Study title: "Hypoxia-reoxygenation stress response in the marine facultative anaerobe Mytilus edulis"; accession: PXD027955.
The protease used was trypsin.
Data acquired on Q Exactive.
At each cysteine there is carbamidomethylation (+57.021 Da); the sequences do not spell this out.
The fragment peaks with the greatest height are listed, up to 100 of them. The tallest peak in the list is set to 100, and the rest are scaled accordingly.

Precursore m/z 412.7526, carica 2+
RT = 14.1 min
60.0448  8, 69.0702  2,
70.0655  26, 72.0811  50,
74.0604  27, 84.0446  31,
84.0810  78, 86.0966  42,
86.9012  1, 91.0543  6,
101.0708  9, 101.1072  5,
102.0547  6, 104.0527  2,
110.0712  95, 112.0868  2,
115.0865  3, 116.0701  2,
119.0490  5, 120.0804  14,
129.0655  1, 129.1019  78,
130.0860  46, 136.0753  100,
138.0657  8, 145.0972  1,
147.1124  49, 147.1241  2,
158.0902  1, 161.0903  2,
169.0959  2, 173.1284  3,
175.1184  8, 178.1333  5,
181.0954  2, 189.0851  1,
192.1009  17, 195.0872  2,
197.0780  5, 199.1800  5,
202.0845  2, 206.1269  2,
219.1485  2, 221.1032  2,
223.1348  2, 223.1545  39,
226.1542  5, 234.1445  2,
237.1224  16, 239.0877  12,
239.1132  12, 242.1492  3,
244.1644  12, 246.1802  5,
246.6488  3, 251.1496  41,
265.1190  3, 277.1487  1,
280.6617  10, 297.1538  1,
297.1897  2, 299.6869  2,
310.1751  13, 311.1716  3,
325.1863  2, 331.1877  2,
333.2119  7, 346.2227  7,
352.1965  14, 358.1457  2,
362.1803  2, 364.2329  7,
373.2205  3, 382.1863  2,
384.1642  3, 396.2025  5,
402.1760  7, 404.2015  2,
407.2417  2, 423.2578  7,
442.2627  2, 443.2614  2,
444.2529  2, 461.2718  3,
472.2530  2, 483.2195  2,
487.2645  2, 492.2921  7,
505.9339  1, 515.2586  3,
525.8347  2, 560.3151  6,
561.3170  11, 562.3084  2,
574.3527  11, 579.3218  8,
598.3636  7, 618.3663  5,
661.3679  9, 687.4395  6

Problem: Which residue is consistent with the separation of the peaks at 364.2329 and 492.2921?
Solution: The step is 128.0592; glutamine (Q) has residue mass 128.0586 and matches it.

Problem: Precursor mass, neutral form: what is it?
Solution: 823.491 Da, where the mass equals 2 times (m/z − 1.00728).

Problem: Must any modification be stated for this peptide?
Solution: No, none.

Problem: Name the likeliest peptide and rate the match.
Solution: HLIQSVK, probability 99%

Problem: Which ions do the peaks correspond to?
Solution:
- y1, 147.1124
- y2, 246.1802
- y3, 333.2119
- y4, 461.2718
- y5, 574.3527
- y6, 687.4395
- b2, 251.1496
- b3, 364.2329
- b4, 492.2921
- b4++, 246.6488
- b5, 579.3218
- y1-H2O, 129.1019
- y1-NH3, 130.0860
- y4-H2O, 443.2614
- b3-H2O, 346.2227
- b5-H2O, 561.3170
- b6-NH3, 661.3679
- b6-NH3++, 331.1877
- a2, 223.1545
- internal IQ, 242.1492
- internal LIQS, 442.2627
- imm(S), 60.0448
- imm(V), 72.0811
- imm(Q-NH3), 84.0446
- imm(K-NH3), 84.0810
- imm(L/I), 86.0966
- imm(Q), 101.0708
- imm(K), 101.1072
- imm(H), 110.0712

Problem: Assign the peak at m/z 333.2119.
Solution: Assignment for m/z 333.2119: y3, i.e. the last 3 residues (SVK), charge 1+.